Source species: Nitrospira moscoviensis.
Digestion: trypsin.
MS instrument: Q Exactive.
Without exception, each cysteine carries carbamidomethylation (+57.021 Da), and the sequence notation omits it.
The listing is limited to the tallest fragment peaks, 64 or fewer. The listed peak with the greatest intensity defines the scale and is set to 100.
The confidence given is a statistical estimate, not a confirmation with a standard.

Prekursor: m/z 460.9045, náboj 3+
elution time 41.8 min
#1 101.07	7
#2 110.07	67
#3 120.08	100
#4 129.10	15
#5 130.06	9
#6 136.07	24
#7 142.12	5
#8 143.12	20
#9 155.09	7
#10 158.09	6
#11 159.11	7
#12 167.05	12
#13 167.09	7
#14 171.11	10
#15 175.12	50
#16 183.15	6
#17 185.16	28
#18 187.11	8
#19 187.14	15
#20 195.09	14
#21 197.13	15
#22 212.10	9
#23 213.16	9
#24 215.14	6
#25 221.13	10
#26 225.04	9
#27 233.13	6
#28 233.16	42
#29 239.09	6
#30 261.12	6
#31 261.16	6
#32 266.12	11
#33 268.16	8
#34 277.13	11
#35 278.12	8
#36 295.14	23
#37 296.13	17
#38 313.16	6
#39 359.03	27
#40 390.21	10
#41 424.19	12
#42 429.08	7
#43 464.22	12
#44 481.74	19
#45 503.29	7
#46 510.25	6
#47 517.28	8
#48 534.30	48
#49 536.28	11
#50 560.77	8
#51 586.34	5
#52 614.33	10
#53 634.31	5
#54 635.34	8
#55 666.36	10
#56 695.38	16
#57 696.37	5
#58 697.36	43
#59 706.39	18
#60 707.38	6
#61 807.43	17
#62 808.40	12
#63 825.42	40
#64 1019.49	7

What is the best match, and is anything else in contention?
{"LFTGHQYPYVR": 0.99}

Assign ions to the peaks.
175.12 y1; 534.30 y4; 697.36 y5; 825.42 y6; 481.74 y7^2+; 510.25 y8^2+; 560.77 y9^2+; 634.31 y10^2+; 261.16 b2; 158.09 y1-NH3; 517.28 y4-NH3; 233.16 a2; 167.09 internal GH-CO; 195.09 internal GH; 233.13 internal YP-CO; 261.12 internal YP; 266.12 internal HQ; 296.13 internal TGH; 424.19 internal TGHQ; 101.07 Imm-Q; 110.07 Imm-H; 120.08 Imm-F; 136.07 Imm-Y
Likely interfering peptide: ITAVVFDR (2+), giving 215.14 b2; 536.28 y4; 635.34 y5; 706.39 y6; 807.43 y7